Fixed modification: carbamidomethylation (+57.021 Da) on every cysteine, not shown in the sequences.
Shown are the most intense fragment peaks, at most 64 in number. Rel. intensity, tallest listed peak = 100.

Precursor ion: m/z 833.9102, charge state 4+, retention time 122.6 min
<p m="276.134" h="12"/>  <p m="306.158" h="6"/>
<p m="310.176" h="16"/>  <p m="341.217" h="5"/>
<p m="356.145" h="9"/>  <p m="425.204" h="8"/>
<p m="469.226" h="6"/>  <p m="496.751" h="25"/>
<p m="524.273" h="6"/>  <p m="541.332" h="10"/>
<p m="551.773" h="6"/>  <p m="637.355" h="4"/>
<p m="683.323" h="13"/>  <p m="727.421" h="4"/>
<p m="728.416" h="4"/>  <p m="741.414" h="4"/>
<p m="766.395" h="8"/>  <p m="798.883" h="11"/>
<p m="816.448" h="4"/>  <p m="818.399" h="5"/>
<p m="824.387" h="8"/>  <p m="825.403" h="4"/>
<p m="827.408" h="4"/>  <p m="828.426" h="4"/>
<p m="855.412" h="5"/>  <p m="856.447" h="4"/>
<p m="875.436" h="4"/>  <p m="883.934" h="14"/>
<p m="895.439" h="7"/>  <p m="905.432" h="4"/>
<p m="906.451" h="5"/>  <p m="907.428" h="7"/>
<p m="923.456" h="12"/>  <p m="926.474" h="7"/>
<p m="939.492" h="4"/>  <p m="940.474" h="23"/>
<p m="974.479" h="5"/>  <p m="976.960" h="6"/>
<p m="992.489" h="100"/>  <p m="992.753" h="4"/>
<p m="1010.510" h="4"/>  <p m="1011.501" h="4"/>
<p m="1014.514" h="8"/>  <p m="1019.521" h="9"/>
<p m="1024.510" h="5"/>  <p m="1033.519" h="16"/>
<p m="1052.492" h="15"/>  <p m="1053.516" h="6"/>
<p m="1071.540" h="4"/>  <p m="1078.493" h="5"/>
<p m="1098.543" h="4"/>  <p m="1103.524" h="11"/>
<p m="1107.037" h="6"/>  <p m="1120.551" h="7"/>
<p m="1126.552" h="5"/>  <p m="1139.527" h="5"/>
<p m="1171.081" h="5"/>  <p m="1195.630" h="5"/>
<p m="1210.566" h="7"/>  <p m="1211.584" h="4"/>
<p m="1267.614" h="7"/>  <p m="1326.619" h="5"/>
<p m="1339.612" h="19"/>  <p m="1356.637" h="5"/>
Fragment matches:
310.18 y2+ +YK
425.20 y3+ +D
524.27 y4+ +V
637.36 y5+ +L
766.40 y6+ +E
895.44 y7+ +E
992.49 y8+ +P
496.75 y8++
1120.55 y9+ +Q
1267.61 y10+ +F
341.22 b3+ +NII
824.39 b8+
923.46 b9+ +V
1052.49 b10+ +E
1139.53 b11+ +S
1210.57 b12+ +A
1339.61 b13+ +E
798.88 b15++ +KE
855.41 b16++ +I
883.93 b17++ +G
940.47 b18++ +L
1033.52 b19++ +W
1107.04 b20++ +F
1171.08 b21++ +Q
974.48 y8-H2O+
1103.52 y9-NH3+
551.77 y9-H2O++
1053.52 y17-NH3++
905.43 b9-H2O+
1024.51 b19-H2O++
1098.54 b20-NH3++
276.13 internal-FQ
356.15 internal-PEE
469.23 internal-PEEL
683.32 internal-PEELVD
Best match: NIIHGSDSVESAEKEIGLWFQPEELVDYK
Est. probability: 99%
Molecular formula: C150H226N36O50
Calculated mass: 3331.6249 Da
Precursor error: -3.9 ppm
Matched intensity: 74%
Source protein: Nucleoside diphosphate kinase (LOC100765914, G3HBD4)
Location: 115-143
Residues the ladder does not order: N1-I3, H4-S8, K14-E15, Y28-K29

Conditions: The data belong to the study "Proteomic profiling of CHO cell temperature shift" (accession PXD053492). Source species: Cricetulus griseus. Recorded for this sample: strain: CHO-K1 (monoclonal antibody producing); material: cells; medium: SFM-II; treatment: temperature shift to 31 °C. The enzyme used for digestion was trypsin. The spectra come from Orbitrap Eclipse, and fragmentation was by HCD.